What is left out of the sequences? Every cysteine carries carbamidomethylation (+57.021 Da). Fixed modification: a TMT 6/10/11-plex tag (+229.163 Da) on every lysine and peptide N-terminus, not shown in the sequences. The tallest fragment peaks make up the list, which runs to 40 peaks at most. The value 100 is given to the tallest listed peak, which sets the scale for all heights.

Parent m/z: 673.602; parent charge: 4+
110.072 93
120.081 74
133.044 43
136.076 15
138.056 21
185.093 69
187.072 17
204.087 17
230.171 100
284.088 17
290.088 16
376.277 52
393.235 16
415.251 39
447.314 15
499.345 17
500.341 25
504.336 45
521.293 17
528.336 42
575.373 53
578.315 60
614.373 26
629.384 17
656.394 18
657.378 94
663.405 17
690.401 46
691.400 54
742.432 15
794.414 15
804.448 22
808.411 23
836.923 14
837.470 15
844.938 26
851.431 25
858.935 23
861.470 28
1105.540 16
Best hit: YQGICPPVARN[Deamidated]ETHFDAGAK via the M+1 peak (very strong, 99%)
Mods: deamidation on N11; Theoretical neutral mass: 2689.3688 Da; Bond coverage: 13 of 19; Observed mass: 2690.379 Da (M+1 peak); Order taken from the database: P6-E12
Explained peaks:
immonium H 110.07
immonium F 120.08
immonium C(cam) 133.04
immonium Y 136.08
int(DA) 187.07
whole tag 230.17
y1 376.28
b1 393.24
y2 447.31
y3 504.34
b2 521.29
y4 575.37
b3 578.32
a4 663.41
y5 690.40
b4 691.40
b12²⁺ 808.41
y6 837.47
b5 851.43
b13²⁺ 858.94

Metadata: Taxon: Mus musculus. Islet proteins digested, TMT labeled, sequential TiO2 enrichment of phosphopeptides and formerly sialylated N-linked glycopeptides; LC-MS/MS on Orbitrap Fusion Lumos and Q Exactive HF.